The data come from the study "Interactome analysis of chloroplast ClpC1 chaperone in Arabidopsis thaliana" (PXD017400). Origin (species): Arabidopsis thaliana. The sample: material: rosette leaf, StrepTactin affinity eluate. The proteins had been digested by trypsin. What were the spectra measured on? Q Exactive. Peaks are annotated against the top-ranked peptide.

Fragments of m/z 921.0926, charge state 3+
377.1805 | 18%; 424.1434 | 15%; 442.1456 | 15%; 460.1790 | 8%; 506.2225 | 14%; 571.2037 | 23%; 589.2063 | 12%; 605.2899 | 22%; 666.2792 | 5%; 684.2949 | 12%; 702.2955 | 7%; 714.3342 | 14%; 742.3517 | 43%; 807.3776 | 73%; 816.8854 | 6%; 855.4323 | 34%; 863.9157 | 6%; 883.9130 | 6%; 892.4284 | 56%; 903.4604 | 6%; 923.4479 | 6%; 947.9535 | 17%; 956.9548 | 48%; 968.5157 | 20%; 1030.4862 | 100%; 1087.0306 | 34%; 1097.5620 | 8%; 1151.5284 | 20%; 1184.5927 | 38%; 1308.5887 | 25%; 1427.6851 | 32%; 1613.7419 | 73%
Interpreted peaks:
  377.1805 y3
  506.2225 y4
  571.2037 b5-H2O
  589.2063 b5
  605.2899 y5
  684.2949 b6-H2O
  702.2955 b6
  714.3342 y12++
  742.3517 y6
  807.3776 y14++
  855.4323 y7
  863.9157 y15++
  883.9130 y16-NH3++
  892.4284 y16++
  947.9535 y17-H2O++
  956.9548 y17++
  968.5157 y8
  1030.4862 y18++
  1087.0306 y19++
  1097.5620 y9
  1184.5927 y10
  1427.6851 y12
  1613.7419 y14
Best hit: ENSEEIFEGIGENESEILHVEN[+0.9840]SR
Est. probability: 0.95
Modified residues: deamidation on N22 | Chemical formula: C115H177N31O48 | Monoisotopic mass: 2760.2362 Da | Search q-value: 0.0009 | Order not fixed by the main ion series: E1-E5, G11-E12, N13-E14, N22-R24